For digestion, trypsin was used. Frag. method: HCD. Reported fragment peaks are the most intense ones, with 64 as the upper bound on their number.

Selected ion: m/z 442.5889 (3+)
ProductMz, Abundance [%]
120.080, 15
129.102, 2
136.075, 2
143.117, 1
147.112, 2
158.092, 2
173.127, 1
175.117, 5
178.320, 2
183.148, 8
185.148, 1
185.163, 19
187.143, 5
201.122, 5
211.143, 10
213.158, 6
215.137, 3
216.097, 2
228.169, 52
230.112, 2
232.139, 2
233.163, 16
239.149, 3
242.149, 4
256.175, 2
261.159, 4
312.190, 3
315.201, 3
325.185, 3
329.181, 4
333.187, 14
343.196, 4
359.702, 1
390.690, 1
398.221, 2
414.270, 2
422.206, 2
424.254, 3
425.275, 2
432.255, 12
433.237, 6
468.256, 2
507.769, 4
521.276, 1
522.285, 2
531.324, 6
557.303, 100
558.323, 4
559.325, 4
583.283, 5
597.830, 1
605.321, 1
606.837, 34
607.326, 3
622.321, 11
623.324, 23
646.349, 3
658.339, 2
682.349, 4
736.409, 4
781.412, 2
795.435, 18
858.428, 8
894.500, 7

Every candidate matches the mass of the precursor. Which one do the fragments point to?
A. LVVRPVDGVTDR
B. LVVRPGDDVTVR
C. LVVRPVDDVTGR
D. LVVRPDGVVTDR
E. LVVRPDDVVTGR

The answer is E. Count of matched b and y ions: 6 for A, 6 for B, 10 for C, 7 for D and 14 for E.

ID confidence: very strong
Peak identities: y10^2+ at 557.30 | y11^2+ at 606.84 | a2 at 185.16 | b7 at 795.44 | y3 at 333.19 | y4 at 432.26 | y8 at 858.43 | b8 at 894.50 | y5 at 531.32 | b2 at 213.16 | internal VT at 201.12 | y1 at 175.12 | y9^2+ at 507.77 | y6 at 646.35 | y2 at 232.14 | internal VRPD at 468.26 | internal VR at 256.18 | y1-17 at 158.09 | b7^2+ at 398.22 | y11-18^2+ at 597.83 | internal VT-28 at 173.13